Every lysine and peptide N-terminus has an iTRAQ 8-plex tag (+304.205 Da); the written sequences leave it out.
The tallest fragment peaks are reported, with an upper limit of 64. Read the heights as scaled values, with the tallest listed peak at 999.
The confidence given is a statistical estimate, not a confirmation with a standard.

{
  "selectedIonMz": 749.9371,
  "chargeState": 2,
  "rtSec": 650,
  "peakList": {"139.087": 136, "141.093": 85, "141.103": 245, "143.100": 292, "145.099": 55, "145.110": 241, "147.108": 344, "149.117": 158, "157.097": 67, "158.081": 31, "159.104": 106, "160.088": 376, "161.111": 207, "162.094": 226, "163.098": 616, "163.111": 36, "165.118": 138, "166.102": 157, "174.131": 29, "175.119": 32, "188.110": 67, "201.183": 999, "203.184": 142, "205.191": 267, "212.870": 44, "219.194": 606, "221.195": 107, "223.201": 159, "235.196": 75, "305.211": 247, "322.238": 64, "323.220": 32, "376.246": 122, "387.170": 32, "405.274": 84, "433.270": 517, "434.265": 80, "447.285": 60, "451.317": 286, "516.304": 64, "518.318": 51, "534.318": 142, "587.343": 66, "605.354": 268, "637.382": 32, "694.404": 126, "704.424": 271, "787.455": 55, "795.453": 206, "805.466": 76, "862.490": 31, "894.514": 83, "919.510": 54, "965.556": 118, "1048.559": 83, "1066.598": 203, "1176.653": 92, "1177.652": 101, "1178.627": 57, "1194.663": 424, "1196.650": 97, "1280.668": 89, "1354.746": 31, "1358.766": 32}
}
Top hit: QTAVTGGEK [firm]
PTMs: only the fixed ones
Formula: C50[13C]14H111N17[15N]2O21
Protein match: Solute carrier family 2 member 1 (SLC2A1, A0A3Q1GBV4)
Location: 468-476
Taxon: Acanthochromis polyacanthus
Precursor neutral mass: 1497.860 Da
Stretches of unproven order: none
Peak identities: 305.211 is tag ion | 405.274 is a1 | 433.270 is b1 | 451.317 is y1 | 516.304 is b2-H2O | 534.318 is b2 | 587.343 is b3-H2O | 605.354 is b3 | 637.382 is y3 | 694.404 is y4 | 704.424 is b4 | 787.455 is b5-H2O | 795.453 is y5 | 805.466 is b5 | 862.490 is b6 | 894.514 is y6 | 919.510 is b7 | 965.556 is y7 | 1048.559 is b8 | 1066.598 is y8

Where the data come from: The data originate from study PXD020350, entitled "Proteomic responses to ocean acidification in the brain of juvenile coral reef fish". In terms of species, the sample is from Acanthochromis polyacanthus. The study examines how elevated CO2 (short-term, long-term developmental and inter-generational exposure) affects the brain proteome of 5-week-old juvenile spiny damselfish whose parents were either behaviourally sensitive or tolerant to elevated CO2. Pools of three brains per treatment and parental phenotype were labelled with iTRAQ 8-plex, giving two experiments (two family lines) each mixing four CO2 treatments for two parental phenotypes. Sample conditions: material: whole brain; time: juvenile, 5 weeks old; extract: protein, tryptic peptides, SCX fractionated; mixed channels: control and elevated CO2 (short-term, long-term, inter-generational) for sensitive and tolerant parental phenotypes. The digest was prepared with trypsin. Instrument for these spectra: Q Exactive HF.